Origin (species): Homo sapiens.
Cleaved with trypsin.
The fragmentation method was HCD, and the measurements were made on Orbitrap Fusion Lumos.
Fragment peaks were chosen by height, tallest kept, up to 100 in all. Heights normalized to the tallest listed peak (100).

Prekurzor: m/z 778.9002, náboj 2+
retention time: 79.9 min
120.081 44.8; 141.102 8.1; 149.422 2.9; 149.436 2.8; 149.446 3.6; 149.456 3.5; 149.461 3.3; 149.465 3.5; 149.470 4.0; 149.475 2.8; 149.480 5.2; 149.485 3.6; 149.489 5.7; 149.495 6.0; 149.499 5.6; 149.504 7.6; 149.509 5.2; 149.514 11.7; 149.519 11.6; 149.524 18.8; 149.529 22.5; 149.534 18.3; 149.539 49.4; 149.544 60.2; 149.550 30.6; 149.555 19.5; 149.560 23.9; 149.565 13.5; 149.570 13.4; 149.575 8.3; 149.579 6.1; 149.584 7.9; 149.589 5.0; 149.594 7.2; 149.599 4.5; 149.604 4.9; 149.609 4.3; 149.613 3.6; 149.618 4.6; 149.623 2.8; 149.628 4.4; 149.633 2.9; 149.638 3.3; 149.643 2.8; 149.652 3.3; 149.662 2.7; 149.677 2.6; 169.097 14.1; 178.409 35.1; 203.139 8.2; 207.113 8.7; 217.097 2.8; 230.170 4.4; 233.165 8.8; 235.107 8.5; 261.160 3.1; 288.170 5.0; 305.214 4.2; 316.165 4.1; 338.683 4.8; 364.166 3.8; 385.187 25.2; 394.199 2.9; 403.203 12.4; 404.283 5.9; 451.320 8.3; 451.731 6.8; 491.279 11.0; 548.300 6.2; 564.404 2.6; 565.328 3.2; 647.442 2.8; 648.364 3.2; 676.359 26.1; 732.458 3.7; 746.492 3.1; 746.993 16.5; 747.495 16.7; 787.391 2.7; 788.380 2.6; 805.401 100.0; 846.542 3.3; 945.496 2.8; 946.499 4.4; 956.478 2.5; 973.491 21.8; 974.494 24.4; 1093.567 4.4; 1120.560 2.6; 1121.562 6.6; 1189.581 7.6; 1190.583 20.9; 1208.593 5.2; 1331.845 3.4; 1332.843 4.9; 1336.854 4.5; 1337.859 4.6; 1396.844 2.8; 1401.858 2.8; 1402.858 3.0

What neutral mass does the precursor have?
Result 1555.786 Da; calc: (m/z − 1.00728) × 2.

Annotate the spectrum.
120.081 F immonium; 203.139 y2; 305.214 tag ion; 316.165 internal-PAF; 491.279 b2; 548.300 b3; 648.364 a4; 676.359 b4; 787.391 b5-H2O; 788.380 b5-NH3; 805.401 b5; 945.496 a7; 973.491 b7; 974.494 b7 M+1; 1120.560 b8; 1189.581 b9-H2O

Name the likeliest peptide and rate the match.
[TMTpro]-GEGQEPAFSFLA
Estimated confidence: almost certain, 99%